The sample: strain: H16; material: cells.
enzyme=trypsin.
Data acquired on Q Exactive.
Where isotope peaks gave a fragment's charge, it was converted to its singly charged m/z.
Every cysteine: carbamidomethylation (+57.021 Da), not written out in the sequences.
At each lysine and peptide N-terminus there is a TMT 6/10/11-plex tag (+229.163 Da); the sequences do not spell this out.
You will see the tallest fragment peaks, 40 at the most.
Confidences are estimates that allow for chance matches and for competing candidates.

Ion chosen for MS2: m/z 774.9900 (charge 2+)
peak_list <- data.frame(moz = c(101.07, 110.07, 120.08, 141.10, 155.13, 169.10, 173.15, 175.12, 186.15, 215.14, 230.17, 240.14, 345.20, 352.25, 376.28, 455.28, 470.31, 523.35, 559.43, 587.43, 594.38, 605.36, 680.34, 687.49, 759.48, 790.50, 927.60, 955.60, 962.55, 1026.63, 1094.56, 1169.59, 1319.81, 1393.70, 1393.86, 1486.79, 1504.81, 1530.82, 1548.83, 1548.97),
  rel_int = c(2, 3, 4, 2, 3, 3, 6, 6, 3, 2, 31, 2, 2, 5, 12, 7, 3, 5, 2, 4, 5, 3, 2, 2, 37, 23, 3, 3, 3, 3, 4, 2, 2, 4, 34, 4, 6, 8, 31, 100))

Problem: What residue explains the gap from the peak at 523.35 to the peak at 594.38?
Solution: The observed gap, 71.03, agrees with the residue mass of alanine (A), 71.04.

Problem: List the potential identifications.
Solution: KGDPVAFK [high]

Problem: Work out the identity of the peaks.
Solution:
| m/z | ion |
|---|---|
| 120.08 | Imm-F |
| 230.17 | tag ion |
| 376.28 | y1 |
| 523.35 | y2 |
| 559.43 | a1 |
| 587.43 | b1 |
| 594.38 | y3 |
| 759.48 | b3 |
| 790.50 | y5 |
| 927.60 | a5 |
| 955.60 | b5 |
| 962.55 | y7 |
| 1026.63 | b6 |
| 1548.97 | p |

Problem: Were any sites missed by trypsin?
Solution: Count: 1. Location: after K1.

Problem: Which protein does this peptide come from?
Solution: Acetyl-CoA acetyltransferase (phaA, P14611), residues 208 to 215.